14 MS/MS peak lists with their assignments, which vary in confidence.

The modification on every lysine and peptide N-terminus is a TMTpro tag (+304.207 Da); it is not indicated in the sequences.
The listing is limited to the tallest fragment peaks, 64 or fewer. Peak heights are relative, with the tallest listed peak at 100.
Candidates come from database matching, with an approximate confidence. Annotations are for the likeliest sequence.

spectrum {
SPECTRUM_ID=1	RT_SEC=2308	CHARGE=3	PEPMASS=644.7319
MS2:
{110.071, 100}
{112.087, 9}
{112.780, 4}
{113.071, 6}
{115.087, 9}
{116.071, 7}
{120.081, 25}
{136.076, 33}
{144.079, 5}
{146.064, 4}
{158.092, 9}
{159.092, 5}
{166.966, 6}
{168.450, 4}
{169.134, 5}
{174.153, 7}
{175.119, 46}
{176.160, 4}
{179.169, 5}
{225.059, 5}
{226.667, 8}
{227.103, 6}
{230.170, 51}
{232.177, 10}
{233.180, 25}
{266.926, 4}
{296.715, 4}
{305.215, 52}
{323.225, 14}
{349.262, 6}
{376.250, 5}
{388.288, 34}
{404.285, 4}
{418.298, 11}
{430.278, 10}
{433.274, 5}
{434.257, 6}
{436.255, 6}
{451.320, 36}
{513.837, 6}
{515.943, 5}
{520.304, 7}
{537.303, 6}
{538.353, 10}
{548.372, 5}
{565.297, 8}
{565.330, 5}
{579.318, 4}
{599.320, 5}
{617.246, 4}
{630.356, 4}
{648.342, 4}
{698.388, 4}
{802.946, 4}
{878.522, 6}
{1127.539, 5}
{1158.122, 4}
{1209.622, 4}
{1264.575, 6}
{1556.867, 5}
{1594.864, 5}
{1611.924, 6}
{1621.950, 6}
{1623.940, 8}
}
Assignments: no ion series assigned
Proposed peptide: not identified
Observed mass: 1931.174 Da

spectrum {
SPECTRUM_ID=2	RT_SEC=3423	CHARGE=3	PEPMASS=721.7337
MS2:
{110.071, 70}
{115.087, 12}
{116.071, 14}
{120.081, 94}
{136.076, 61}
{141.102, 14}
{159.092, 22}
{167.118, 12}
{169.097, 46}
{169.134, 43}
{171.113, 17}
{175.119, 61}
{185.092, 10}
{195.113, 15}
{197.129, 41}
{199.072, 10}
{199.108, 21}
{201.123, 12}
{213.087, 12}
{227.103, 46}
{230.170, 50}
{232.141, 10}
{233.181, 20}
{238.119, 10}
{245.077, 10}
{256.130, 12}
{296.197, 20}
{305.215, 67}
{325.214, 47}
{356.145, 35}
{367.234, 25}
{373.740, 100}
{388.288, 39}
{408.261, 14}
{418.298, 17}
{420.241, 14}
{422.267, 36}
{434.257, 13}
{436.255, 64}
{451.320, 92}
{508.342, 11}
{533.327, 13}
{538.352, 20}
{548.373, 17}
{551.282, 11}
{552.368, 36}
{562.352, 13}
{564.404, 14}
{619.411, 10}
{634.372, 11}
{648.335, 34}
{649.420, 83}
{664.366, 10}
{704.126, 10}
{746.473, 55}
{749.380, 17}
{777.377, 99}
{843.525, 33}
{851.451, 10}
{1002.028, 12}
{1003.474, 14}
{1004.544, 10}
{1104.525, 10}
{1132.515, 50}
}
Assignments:
y(1) 175.12
immonium Y 136.08
tag ion 305.22
Proposed peptide: TIVSERDVYLTYMLR
Certainty: 45%
Also possible: GSNWVPRRGDQGPK selected as M+1, probability 5%
Different peptides fit this precursor.
Observed mass: 2162.179 Da

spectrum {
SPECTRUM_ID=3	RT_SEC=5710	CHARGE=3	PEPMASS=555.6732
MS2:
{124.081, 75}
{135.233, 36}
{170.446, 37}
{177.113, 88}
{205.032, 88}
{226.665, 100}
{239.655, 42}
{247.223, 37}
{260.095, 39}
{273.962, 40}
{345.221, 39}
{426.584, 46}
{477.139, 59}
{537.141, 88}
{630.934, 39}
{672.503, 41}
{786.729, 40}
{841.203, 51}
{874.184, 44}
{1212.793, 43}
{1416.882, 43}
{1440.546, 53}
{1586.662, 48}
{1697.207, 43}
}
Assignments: no ion series assigned
Proposed peptide: unknown
Observed mass: 1663.998 Da

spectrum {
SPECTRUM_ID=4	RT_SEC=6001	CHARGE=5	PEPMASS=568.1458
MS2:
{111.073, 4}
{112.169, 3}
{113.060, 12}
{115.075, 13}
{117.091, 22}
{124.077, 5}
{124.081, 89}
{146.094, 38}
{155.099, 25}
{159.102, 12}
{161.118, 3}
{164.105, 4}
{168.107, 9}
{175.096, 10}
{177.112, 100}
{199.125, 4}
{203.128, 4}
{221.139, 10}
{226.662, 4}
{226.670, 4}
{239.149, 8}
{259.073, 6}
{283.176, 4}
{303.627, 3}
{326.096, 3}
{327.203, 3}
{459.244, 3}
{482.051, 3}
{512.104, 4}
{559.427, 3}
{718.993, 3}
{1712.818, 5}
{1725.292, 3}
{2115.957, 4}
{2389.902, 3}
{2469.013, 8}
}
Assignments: no ion series assigned
Proposed peptide: unidentified
Observed mass: 2835.693 Da

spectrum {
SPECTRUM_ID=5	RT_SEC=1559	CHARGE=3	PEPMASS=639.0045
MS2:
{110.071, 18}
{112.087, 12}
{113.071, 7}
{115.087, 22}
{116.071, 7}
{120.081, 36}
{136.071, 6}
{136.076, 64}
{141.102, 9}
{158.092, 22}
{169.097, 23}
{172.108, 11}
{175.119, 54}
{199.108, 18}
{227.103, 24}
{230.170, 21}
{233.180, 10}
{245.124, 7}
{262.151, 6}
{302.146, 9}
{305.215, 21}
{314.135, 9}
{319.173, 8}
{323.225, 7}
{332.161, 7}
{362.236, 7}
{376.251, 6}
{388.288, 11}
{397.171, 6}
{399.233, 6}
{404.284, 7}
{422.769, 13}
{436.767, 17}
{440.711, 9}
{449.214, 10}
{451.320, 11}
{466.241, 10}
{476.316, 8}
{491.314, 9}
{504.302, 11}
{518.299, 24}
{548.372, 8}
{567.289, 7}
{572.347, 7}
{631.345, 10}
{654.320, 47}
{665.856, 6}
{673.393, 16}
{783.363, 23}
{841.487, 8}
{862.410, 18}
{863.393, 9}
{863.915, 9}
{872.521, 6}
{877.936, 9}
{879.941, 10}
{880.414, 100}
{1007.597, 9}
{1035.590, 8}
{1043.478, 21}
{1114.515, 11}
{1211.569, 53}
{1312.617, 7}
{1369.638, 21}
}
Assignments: no ion series assigned
Proposed peptide: no reliable match
Observed mass: 1913.992 Da

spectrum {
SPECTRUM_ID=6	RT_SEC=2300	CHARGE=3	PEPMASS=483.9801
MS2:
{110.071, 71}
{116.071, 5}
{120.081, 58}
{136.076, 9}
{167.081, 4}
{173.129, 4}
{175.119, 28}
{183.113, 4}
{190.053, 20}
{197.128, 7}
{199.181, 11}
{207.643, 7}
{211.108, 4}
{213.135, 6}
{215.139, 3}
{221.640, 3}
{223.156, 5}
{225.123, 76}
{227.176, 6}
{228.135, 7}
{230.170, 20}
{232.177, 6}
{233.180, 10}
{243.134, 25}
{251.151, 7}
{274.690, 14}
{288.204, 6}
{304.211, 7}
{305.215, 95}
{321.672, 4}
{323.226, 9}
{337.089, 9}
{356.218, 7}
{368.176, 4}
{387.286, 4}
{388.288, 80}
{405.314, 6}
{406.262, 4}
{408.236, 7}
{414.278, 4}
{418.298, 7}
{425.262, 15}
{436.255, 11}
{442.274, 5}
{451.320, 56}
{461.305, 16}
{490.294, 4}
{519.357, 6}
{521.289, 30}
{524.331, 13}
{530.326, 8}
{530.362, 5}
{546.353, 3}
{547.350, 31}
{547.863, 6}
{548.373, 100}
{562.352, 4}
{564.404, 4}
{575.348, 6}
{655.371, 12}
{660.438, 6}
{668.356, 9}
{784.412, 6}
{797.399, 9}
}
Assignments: no ion series assigned
Proposed peptide: unknown
Observed mass: 1448.918 Da

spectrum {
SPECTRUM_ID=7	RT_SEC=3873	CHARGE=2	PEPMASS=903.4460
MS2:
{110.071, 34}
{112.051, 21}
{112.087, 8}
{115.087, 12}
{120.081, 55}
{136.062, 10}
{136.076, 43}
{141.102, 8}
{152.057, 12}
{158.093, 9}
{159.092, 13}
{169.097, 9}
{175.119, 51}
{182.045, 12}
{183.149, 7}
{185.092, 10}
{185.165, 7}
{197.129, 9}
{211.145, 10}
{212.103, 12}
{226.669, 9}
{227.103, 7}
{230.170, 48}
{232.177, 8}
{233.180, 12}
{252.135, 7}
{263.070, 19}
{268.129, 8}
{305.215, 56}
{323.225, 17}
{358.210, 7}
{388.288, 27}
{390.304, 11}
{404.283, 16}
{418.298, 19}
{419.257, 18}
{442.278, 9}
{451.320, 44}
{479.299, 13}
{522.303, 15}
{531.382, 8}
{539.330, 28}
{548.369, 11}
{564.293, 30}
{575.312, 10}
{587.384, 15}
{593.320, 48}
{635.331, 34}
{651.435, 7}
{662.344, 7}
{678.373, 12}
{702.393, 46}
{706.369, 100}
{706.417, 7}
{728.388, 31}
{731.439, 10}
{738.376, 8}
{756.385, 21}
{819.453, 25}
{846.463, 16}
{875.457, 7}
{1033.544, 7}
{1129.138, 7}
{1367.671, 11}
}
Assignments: no ion series assigned
Proposed peptide: no peptide assigned
Observed mass: 1804.877 Da

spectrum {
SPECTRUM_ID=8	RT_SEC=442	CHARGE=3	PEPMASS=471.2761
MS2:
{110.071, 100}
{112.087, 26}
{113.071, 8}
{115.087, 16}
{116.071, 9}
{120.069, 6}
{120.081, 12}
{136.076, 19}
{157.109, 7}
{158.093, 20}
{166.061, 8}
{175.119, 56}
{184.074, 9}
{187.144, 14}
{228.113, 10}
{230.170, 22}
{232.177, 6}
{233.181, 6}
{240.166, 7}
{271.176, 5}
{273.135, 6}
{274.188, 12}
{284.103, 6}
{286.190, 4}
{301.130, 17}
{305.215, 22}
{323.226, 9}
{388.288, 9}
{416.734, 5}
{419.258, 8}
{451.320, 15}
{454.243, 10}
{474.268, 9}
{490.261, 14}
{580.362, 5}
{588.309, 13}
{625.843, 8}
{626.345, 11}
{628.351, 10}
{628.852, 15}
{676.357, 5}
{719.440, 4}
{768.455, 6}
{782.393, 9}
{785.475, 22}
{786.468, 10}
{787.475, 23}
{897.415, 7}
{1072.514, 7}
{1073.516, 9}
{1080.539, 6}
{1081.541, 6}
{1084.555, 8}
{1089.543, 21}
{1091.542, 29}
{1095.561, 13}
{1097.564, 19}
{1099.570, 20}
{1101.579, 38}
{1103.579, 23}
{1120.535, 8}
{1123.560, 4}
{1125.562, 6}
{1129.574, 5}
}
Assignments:
y(1) 451.32
y(2) 580.36
b(2) 419.26
b(5) 676.36
b(6)++ 416.73
y(3)-NH3 719.44
immonium R-NH3 112.09
tag ion 305.22
Proposed peptide: GGAGEREK
Certainty: 65%
Observed mass: 1410.806 Da

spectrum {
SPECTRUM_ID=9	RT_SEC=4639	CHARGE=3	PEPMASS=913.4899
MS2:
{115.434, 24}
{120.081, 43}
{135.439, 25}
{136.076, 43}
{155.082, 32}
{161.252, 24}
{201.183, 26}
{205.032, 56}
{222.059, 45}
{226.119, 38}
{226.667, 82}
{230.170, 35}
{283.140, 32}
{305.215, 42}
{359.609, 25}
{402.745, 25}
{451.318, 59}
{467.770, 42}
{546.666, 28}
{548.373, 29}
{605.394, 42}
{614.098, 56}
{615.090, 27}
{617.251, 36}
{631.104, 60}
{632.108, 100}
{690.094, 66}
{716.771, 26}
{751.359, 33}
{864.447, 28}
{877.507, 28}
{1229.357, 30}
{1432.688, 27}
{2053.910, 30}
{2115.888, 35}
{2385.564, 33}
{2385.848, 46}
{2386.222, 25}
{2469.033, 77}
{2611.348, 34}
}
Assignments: no ion series assigned
Proposed peptide: none found
Observed mass: 2737.448 Da

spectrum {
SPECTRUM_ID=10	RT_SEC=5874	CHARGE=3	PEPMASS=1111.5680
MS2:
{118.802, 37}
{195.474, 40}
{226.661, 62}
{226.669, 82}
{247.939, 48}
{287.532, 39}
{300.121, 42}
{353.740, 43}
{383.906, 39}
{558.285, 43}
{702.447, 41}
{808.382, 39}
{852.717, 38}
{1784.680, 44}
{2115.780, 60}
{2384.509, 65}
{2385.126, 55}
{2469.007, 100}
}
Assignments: no ion series assigned
Proposed peptide: no confident match
Observed mass: 3331.682 Da

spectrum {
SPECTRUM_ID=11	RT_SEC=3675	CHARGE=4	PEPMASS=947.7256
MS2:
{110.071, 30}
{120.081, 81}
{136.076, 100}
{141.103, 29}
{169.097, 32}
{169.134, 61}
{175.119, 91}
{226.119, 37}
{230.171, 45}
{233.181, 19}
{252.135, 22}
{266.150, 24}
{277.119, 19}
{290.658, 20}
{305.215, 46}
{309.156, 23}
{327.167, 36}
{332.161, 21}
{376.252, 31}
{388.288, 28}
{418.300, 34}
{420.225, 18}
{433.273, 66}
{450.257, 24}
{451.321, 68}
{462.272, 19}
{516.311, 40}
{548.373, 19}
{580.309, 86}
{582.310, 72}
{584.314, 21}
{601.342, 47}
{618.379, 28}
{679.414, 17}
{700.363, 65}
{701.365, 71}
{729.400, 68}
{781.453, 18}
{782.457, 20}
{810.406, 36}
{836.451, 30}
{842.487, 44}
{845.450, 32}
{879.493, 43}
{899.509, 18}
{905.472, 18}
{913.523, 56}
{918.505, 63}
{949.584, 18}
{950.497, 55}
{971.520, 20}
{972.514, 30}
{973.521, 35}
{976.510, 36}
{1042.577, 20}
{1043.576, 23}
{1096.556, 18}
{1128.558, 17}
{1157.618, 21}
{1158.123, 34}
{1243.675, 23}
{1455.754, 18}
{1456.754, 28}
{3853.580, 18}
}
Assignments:
y(1) 175.12
y(6) 700.36
y(9) 971.52
b(2) 433.27
b(3) 580.31
b(6) 845.45
b(3)-CH4SO 516.31
b(6)-CH4SO 781.45
tag ion 305.22
Proposed peptide: GAM(ox)PPAPVPAGTPAPPGPATMM(ox)PDGTLGLTPPTTER
Certainty: 35%
Also possible: GAM(ox)PPAPVPAGTPAPPGPATM(ox)MPDGTLGLTPPTTER, probability 25%
The peaks do not settle the modification site.
Observed mass: 3786.873 Da

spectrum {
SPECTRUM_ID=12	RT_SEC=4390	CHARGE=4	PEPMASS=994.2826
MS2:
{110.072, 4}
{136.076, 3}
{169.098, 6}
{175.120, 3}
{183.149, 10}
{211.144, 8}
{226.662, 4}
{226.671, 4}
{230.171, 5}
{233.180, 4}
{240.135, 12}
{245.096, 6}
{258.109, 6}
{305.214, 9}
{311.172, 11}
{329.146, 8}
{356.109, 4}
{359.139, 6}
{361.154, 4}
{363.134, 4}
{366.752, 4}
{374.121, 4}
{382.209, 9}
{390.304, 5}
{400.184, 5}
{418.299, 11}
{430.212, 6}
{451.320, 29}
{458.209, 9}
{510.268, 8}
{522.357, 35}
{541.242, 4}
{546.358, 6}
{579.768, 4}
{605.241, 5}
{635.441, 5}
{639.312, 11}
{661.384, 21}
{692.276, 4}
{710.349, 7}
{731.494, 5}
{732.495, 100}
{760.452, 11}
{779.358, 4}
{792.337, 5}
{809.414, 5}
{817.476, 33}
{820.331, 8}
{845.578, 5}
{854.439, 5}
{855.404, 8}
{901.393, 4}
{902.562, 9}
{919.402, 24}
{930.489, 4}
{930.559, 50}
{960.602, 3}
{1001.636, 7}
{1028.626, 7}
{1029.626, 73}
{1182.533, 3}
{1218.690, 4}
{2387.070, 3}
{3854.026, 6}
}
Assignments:
y(1) 451.32
y(2) 522.36
y(3) 635.44
y(4) 732.50
y(4)++ 366.75
y(5) 845.58
y(6) 960.60
y(8) 1218.69
b(1) 418.30
b(2) 546.36
b(3) 661.38
b(4) 760.45
b(5) 817.48
b(6) 930.56
b(7) 1029.63
a(1) 390.30
a(6) 902.56
a(7) 1001.64
internal PA 169.10
internal IP-CO 183.15
internal IP 211.14
internal PAA 240.14
internal PM(ox) 245.10
internal QE 258.11
internal PAAA 311.17
internal AQE 329.15
internal EED-H2O 356.11
internal PM(ox)GG 359.14
internal M(ox)GGV 361.15
internal M(ox)SGA 363.13
internal EED 374.12
internal PAAAA 382.21
internal QDVG 400.18
internal PM(ox)GGV 458.21
internal PAAAAQ 510.27
internal PM(ox)GGVM(ox) 605.24
tag ion 305.21
Proposed peptide: IQDVGLVPM(ox)GGVM(ox)SGAVPAAAAQEAVEEDIPIAK
Certainty: 90%
Formula: C161[13C]14H291N39[15N]4O56S2 | Bonds covered: 14 of 33 | Protein: Large ribosomal subunit protein bL12m (MRPL12, P52815) | Protein positions: 92-125 | Observed mass: 3973.101 Da

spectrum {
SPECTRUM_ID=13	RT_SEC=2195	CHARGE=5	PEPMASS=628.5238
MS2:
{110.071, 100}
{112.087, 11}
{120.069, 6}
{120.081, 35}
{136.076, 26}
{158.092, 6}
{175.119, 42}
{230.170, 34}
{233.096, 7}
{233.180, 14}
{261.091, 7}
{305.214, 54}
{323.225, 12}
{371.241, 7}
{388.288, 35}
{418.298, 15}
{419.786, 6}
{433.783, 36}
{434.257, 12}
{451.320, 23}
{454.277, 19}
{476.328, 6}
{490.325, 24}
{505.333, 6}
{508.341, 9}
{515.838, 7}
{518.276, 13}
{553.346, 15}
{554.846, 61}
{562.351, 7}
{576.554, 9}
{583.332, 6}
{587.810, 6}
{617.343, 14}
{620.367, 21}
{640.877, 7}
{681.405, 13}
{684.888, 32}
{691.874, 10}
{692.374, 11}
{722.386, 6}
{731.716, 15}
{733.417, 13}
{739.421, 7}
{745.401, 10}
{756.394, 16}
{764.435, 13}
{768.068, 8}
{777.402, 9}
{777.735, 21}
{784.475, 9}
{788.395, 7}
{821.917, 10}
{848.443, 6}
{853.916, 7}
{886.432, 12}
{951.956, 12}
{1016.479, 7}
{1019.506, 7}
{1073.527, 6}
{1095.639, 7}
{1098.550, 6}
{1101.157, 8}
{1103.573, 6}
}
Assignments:
y(1) 175.12
b(1) 434.26
b(2)++ 433.78
b(3)++ 490.33
b(4)++ 554.85
b(5)++ 620.37
b(6)++ 684.89
y(1)-NH3 158.09
immonium H 110.07
immonium R-NH3 112.09
tag ion 305.21
Proposed peptide: EKLEMEM(ox)EAARHEHQVM(ox)LMR
Certainty: 40%
Also possible: EKLEMEMEAARHEHQVM(ox)LM(ox)R, probability 35%; EKLEMEM(ox)EAARHEHQVMLM(ox)R, probability 10%
The peaks do not settle the modification site.
Protein: Non-POU domain-containing octamer-binding protein (NONO, Q15233) | Protein positions: 294-313 | Observed mass: 3137.583 Da

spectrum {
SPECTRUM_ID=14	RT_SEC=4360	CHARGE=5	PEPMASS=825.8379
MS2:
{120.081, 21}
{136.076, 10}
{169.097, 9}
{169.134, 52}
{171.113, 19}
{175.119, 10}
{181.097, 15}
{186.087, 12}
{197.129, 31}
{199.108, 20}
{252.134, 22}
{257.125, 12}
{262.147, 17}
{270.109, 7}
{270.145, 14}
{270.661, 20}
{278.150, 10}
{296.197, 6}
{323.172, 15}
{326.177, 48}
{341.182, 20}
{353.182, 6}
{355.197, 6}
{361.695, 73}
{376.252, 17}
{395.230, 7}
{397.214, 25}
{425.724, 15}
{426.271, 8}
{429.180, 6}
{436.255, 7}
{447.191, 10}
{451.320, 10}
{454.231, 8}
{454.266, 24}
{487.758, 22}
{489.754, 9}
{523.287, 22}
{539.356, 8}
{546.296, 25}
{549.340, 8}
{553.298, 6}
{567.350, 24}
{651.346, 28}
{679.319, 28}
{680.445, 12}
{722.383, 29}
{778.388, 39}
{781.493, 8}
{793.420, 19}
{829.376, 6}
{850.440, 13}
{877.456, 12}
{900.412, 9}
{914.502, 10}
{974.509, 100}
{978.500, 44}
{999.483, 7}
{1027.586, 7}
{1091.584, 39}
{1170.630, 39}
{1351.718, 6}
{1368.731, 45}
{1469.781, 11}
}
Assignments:
y(1) 175.12
y(6) 679.32
y(7) 778.39
y(8) 877.46
y(9) 974.51
y(9)++ 487.76
y(11) 1170.63
y(13) 1368.73
y(14) 1469.78
b(1) 376.25
b(2) 523.29
b(3) 651.35
b(4) 722.38
b(5) 793.42
b(6) 850.44
b(7) 978.50
b(8) 1091.58
b(7)-CH4SO 914.50
b(8)-CH4SO 1027.59
internal PA 169.10
internal PV-CO 169.13
internal GL 171.11
internal PT-H2O 181.10
internal GQ 186.09
internal PV 197.13
internal PT 199.11
internal PAT-H2O 252.13
internal AGQ 257.13
internal PDG 270.11
internal PAT 270.15
internal VPV 296.20
internal PATA 341.18
internal PTPV 395.23
internal PTM(ox)T 447.19
internal PDGLA 454.23
internal PATAL 454.27
internal PVPVVG 549.34
internal PDGLAV 553.30
internal PATALL 567.35
Proposed peptide: AM(ox)QAAGQIPATALLPTM(ox)TPDGLAVTPTPVPVVGSQMTR
Certainty: 90%
Formula: C173[13C]7H303N45[15N]2O56S3 | Bonds covered: 16 of 37 | Protein: Splicing factor U2AF 65 kDa subunit (U2AF2, P26368) | Protein positions: 109-146 | Observed mass: 4124.153 Da

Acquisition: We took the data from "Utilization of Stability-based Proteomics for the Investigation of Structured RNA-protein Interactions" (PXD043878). The material is from Homo sapiens. Sample details: strain: LNCaP; material: nuclear lysate. The proteins underwent trypsin digestion. Run on Orbitrap Exploris 480, fragmented with HCD.